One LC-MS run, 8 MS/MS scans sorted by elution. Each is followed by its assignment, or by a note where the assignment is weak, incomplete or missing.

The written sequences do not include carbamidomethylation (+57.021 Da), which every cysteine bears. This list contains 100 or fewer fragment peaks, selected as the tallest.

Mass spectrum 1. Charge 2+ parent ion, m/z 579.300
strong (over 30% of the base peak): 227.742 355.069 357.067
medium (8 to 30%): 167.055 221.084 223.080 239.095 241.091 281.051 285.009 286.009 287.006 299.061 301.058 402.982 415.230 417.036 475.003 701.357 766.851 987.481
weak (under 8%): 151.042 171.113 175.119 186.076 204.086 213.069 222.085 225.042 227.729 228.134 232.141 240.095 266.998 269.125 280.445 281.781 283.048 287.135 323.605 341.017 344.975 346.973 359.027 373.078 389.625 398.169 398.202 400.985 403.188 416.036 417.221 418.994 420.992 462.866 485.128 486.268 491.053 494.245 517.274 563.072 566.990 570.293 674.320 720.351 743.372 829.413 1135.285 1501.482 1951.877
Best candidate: AVGTQGSAAPGNK, probable, 90%
Elemental formula: C47H80N16O18
Neutral mass: 1156.585 Da
Peak identities: 171.11 is b(2), 228.13 is b(3), 398.20 is y(4)-NH3, 415.23 is y(4), 486.27 is y(5), 494.25 is y(11)²⁺, 570.29 is prec-H2O²⁺, 701.36 is y(8), 743.37 is b(9), 829.41 is y(9), 987.48 is y(11)

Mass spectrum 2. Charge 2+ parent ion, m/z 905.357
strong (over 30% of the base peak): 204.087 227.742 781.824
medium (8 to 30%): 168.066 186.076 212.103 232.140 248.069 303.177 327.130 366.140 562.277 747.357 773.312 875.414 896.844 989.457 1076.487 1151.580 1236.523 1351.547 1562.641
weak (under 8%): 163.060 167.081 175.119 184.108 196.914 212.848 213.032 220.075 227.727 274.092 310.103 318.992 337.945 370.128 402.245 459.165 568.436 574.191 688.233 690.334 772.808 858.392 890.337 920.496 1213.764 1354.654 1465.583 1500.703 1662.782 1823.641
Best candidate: SCPNDCSNQGQCVAGR, secure, 99%
Elemental formula: C66H108N26O28S3
Neutral mass: 1808.699 Da
Peak identities: 175.12 is y(1), 184.11 is int(PN-CO), 212.10 is int(PN), 220.08 is a(2), 232.14 is y(2), 248.07 is b(2), 303.18 is y(3), 327.13 is int(PND), 402.25 is y(4), 459.17 is b(4), 562.28 is y(5), 574.19 is b(5), 688.23 is int(PNDCSN), 690.33 is y(6), 747.36 is y(7), 773.31 is y(14)-NH3²⁺, 781.82 is y(14)²⁺, 858.39 is y(8)-NH3, 875.41 is y(8), 896.84 is prec-NH3²⁺, 989.46 is y(9), 1076.49 is y(10), 1236.52 is y(11), 1351.55 is y(12), 1465.58 is y(13), 1562.64 is y(14)

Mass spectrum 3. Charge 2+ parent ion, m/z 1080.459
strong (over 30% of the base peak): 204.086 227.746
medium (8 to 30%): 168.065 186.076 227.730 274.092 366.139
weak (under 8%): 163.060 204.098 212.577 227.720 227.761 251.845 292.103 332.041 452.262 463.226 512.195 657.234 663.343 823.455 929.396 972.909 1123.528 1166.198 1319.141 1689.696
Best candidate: SQSPAASDCSSSSSSASLGSSGR, uncertain, 60%
Neutral mass: 2158.903 Da
Peak identities: 463.23 is y(5), 663.34 is y(7), 929.40 is y(20)²⁺, 972.91 is y(21)²⁺, 1689.70 is y(18)

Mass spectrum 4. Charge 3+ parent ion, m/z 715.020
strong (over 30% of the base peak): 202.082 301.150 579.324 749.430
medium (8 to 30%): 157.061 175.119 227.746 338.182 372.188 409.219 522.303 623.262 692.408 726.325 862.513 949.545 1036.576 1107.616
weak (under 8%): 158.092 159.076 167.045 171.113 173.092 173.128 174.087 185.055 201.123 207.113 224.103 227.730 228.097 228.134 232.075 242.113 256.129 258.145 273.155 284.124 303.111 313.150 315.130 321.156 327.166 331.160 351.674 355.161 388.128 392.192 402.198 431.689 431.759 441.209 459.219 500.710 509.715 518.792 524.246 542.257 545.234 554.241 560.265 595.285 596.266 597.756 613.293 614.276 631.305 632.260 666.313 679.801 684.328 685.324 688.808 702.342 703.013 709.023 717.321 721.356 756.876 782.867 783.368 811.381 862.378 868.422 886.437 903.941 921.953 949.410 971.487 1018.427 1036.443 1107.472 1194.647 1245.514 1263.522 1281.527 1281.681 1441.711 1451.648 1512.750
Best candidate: SNVASTAACSSASSLGLGLAYR, secure, 99%
Elemental formula: C88H147N27O33S
Neutral mass: 2142.038 Da
Peak identities: 158.09 is y(1)-NH3, 159.08 is int(AS), 171.11 is int(VA), 173.09 is int(TA), 173.13 is int(SL-CO), 174.09 is a(2), 175.12 is y(1), 185.06 is b(2)-NH3, 201.12 is int(SL), 202.08 is b(2), 228.13 is int(GLG), 232.08 is int(AC), 258.15 is int(VAS), 273.16 is a(3), 284.12 is b(3)-NH3, 301.15 is b(3), 303.11 is int(AAC), 321.16 is y(2)-NH3, 331.16 is int(ASTA), 338.18 is y(2), 355.16 is b(4)-NH3, 372.19 is b(4), 392.19 is y(3)-NH3, 409.22 is y(3), 431.76 is y(8)²⁺, 441.21 is b(5)-H2O, 459.22 is b(5), 518.79 is y(10)²⁺, 522.30 is y(4), 542.26 is b(6)-H2O, 560.27 is b(6), 579.32 is y(5), 613.29 is b(7)-H2O, 614.28 is b(7)-NH3, 631.31 is b(7), 684.33 is b(8)-H2O, 692.41 is y(6), 702.34 is b(8), 709.02 is prec-H2O³⁺, 721.36 is y(14)²⁺, 749.43 is y(7), 756.88 is y(15)²⁺, 862.38 is b(9), 862.51 is y(8), 886.44 is y(18)²⁺, 921.95 is y(19)²⁺, 949.41 is b(10), 949.55 is y(9), 971.49 is y(20)²⁺, 1018.43 is b(11)-H2O, 1036.44 is b(11), 1036.58 is y(10), 1107.47 is b(12), 1107.62 is y(11), 1194.65 is y(12), 1263.52 is b(14)-H2O, 1281.53 is b(14), 1281.68 is y(13), 1441.71 is y(14), 1451.65 is b(16), 1512.75 is y(15)

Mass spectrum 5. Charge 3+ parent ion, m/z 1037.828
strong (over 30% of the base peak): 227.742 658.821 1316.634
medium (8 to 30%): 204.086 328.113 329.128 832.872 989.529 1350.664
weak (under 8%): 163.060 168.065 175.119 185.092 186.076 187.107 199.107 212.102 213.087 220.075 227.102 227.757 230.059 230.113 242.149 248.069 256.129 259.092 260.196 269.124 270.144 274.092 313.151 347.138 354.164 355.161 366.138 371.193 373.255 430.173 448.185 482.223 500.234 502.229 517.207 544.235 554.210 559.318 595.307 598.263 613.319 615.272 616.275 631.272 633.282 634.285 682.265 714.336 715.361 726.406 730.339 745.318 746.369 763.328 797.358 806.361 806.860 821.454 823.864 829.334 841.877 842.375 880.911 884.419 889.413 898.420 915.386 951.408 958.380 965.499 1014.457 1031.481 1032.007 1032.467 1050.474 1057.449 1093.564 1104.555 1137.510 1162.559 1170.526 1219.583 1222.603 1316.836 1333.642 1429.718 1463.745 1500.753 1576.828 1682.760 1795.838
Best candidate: CSVTSVESTVSSGTQTAIPDDPEQFEVIK, secure, 99%
Elemental formula: C131H211N33O52S
Neutral mass: 3110.462 Da
Peak identities: 220.08 is a(2), 230.06 is b(2)-H2O, 248.07 is b(2), 260.20 is y(2), 328.11 is int(PDD), 329.13 is b(3)-H2O, 347.14 is b(3), 355.16 is int(PEQ), 430.17 is b(4)-H2O, 448.19 is b(4), 502.23 is int(PEQF), 517.21 is b(5)-H2O, 554.21 is int(PDDPE), 616.28 is b(6)-H2O, 631.27 is int(PEQFE), 634.29 is b(6), 658.82 is y(11)²⁺, 682.27 is int(PDDPEQ), 715.36 is y(12)²⁺, 730.34 is int(PEQFEV), 745.32 is b(7)-H2O, 763.33 is b(7), 951.41 is b(9), 989.53 is y(8), 1032.47 is b(10)-H2O, 1050.47 is b(10), 1104.56 is y(9), 1137.51 is b(11), 1219.58 is y(10), 1316.63 is y(11), 1429.72 is y(12), 1500.75 is y(13), 1682.76 is b(17), 1795.84 is b(18)
Likely also present: EELQLLQEQGSYVGEVVR (2+, m/z 1038.53): 175.12 is y(1), 259.09 is b(2), 373.26 is y(3), 500.23 is b(4), 559.32 is y(5), 613.32 is b(5), 726.41 is b(6), 821.45 is y(7), 965.50 is y(9), 1093.56 is y(10), 1222.60 is y(11), 1350.66 is y(12), 1463.75 is y(13), 1576.83 is y(14)

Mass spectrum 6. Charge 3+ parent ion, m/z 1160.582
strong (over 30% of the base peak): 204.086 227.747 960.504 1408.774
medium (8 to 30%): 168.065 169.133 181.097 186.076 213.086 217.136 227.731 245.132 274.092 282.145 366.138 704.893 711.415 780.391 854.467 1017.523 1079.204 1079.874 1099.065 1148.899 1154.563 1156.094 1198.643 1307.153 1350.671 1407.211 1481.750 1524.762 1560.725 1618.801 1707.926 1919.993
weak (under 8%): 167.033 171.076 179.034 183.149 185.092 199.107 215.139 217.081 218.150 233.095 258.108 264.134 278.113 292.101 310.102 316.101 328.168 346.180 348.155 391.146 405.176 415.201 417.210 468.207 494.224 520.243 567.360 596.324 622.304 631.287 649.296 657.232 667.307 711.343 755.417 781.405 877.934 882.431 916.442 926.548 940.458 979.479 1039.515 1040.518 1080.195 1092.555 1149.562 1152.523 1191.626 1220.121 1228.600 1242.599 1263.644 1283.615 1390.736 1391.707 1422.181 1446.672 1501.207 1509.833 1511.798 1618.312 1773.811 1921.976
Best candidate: IMTSSFLSSSEIYNPDPTTPLGSETLGSHLVAK, secure, 99%
Elemental formula: C153H243N37O53S
Neutral mass: 3478.724 Da
Peak identities: 217.14 is a(2), 218.15 is y(2), 245.13 is b(2), 328.17 is b(3)-H2O, 346.18 is b(3), 391.15 is int(SSSE), 415.20 is b(4)-H2O, 520.24 is b(5), 567.36 is y(5), 649.30 is b(6)-H2O, 667.31 is b(6), 704.89 is y(14)²⁺, 711.42 is y(7), 755.42 is y(15)²⁺, 780.39 is b(7), 854.47 is y(17)²⁺, 960.50 is y(19)²⁺, 1017.52 is y(20)²⁺, 1079.20 is y(31)³⁺, 1099.07 is y(21)²⁺, 1152.52 is b(11)-H2O, 1198.64 is y(12), 1220.12 is y(23)²⁺, 1263.64 is y(24)²⁺, 1283.62 is b(12), 1307.15 is y(25)²⁺, 1350.67 is y(26)²⁺, 1407.21 is y(27)²⁺, 1408.77 is y(14), 1446.67 is b(13), 1509.83 is y(15), 1560.73 is b(14), 1618.31 is y(31)²⁺, 1618.80 is y(31)²⁺+i, 1707.93 is y(17), 1919.99 is y(19)

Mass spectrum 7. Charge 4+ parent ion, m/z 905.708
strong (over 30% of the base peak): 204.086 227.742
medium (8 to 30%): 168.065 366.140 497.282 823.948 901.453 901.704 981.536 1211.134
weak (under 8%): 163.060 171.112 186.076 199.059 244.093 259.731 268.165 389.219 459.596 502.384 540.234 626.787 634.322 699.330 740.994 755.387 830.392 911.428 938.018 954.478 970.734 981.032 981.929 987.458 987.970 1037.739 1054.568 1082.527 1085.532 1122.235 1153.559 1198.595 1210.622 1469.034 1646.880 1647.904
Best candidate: GLSDQATASHSVAGTEFSNIPGLLAIQHELQQGSR, uncertain, 60%
Neutral mass: 3618.803 Da
Peak identities: 171.11 is b(2), 823.95 is y(15)²⁺, 830.39 is b(17)²⁺, 901.45 is prec-NH3⁴⁺, 901.70 is prec-NH3⁴⁺+i, 954.48 is y(8), 981.03 is y(18)²⁺, 981.54 is y(18)²⁺+i, 987.46 is b(20)²⁺, 1054.57 is y(19)²⁺, 1082.53 is y(9), 1646.88 is y(15)

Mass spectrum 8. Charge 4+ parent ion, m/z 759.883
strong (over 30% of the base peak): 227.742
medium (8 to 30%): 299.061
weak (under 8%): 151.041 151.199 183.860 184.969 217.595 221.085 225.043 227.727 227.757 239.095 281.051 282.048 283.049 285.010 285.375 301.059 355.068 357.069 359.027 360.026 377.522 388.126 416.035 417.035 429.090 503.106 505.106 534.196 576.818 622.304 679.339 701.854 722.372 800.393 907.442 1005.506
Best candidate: SPSQSSLPAVVVETFSATVNGAVEGSTTTGR, uncertain, 60%
Neutral mass: 3035.503 Da
Peak identities: 622.30 is y(6), 679.34 is y(7), 701.85 is y(15)-H2O²⁺, 907.44 is y(9)

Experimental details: Digestion: trypsin. Frag. method: HCD.